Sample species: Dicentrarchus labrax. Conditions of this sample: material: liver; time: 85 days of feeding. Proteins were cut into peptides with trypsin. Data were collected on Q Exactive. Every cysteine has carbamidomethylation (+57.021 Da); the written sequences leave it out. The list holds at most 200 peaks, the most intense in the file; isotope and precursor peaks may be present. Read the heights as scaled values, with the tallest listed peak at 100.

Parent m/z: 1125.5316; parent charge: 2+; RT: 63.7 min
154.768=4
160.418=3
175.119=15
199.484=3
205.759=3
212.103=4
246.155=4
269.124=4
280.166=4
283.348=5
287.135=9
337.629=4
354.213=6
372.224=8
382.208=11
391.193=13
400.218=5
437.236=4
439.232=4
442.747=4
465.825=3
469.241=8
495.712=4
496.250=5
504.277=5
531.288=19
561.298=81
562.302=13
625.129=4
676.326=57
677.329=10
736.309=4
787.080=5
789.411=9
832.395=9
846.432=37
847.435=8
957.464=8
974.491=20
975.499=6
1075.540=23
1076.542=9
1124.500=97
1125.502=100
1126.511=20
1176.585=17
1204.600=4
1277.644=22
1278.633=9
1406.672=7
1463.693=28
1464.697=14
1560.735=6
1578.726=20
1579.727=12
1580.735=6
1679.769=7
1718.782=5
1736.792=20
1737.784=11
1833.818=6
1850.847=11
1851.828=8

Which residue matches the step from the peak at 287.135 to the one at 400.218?
The gap amounts to 113.083; the matching residue is leucine or isoleucine (L/I) at residue mass 113.084.

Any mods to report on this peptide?
No.

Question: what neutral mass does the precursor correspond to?
Neutral mass: 2249.049 Da; formula: (m/z − 1.00728) × 2.

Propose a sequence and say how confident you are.
GTAGLNGTDGETTTQGLDGLSER
P(correct): 99%

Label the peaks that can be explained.
y5 at 561.298, y6 at 676.326, y8 at 846.432, y14 at 1463.693, y10 at 1075.540, y12 at 1277.644, y17 at 1736.792, y9 at 974.491, y15 at 1578.726, y11 at 1176.585, y1 at 175.119, y14 13C at 1464.697, y5 13C at 562.302, y3 at 391.193, y15 13C at 1579.727, y18 at 1850.847, b5-H2O at 382.208, y17 13C at 1737.784, y6 13C at 677.329, y7 at 789.411, b4 at 287.135, y10 13C at 1076.542, y8 13C at 847.435, a5 at 372.224, y9-NH3 at 957.464, y13 at 1406.672, y16 at 1679.769, y18-NH3 at 1833.818, y9 13C at 975.499, y15 13C2 at 1580.735, b6-H2O at 496.250, y17-H2O at 1718.782, y4 at 504.277, b5 at 400.218, b4-H2O at 269.124, b3-H2O at 212.103

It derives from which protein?
Fructose-bisphosphate aldolase (aldob, A0A8C4EGH7), residues 160 to 182.